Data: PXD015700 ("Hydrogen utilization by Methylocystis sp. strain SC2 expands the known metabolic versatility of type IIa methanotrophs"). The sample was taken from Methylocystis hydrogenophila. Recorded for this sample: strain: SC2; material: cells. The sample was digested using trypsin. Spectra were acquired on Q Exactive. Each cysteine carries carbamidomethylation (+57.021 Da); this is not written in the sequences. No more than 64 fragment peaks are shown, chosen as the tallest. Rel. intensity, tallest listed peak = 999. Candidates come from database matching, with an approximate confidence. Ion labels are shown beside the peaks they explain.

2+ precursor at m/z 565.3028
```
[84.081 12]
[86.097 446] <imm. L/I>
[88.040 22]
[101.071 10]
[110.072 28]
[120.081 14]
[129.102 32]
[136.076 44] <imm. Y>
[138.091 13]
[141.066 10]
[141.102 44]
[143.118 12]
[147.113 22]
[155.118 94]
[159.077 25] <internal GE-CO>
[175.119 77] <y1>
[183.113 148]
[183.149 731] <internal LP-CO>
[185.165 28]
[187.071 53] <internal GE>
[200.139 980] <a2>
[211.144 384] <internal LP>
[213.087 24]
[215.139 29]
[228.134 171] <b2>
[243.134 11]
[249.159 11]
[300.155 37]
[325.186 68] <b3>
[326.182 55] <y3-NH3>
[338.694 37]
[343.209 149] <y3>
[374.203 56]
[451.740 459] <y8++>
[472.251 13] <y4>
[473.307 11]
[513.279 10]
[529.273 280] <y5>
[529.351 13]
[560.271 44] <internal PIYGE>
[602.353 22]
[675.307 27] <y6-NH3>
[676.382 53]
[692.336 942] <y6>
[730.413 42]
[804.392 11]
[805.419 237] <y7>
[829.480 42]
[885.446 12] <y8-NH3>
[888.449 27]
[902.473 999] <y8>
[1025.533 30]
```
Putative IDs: {"NLPIYGEPAR": 0.99}
Mods: none; Molecular formula: C51H80N14O15; Calculated mass: 1128.5928 Da; Share of listed intensity explained: 87%; Cleavages seen: 7 of 9; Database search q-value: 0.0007; Stretches of unproven order: N1-L2, P8-A9